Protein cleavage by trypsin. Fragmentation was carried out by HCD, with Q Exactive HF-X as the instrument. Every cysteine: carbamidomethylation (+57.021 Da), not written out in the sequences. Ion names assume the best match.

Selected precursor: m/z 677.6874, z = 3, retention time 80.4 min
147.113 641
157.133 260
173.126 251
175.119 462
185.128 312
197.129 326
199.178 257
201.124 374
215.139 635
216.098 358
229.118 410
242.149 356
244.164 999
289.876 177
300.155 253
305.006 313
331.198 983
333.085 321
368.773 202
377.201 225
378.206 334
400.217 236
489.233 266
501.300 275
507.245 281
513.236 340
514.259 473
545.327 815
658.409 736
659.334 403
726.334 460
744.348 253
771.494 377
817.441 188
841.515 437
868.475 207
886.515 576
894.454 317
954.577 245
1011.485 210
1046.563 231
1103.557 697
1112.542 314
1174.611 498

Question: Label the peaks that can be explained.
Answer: y1 at 147.113 | y2 at 244.164 | y3 at 331.198 | y5 at 545.327 | y6 at 658.409 | y7 at 771.494 | y8 at 886.515 | y9 at 1046.563 | y10 at 1103.557 | y11 at 1174.611 | b2 at 216.098 | b5 at 514.259 | b7 at 744.348 | b7-18 at 726.334 | internal LA-28 at 157.133 | internal IS-28 at 173.126 | internal LA at 185.128 | internal IT-18 at 197.129 | internal IS at 201.124 | internal IT at 215.139 | internal DL at 229.118 | internal QI at 242.149 | internal GCD at 333.085 | internal TGQI at 400.217

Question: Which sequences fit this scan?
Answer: NTGQITELAGCDLLTISPK (prob. 0.99)

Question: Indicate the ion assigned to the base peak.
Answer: m/z 244.164 is assigned as y2, that is, the last 2 residues (PK), charge 1+.

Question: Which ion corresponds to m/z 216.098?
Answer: The ion b2 accounts for m/z 216.098: the first 2 residues (NT), charge 1+.

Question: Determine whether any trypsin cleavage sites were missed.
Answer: Zero missed sites.

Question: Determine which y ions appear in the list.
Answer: y1, y2, y3, y5, y6, y7, y8, y9, y10 and y11.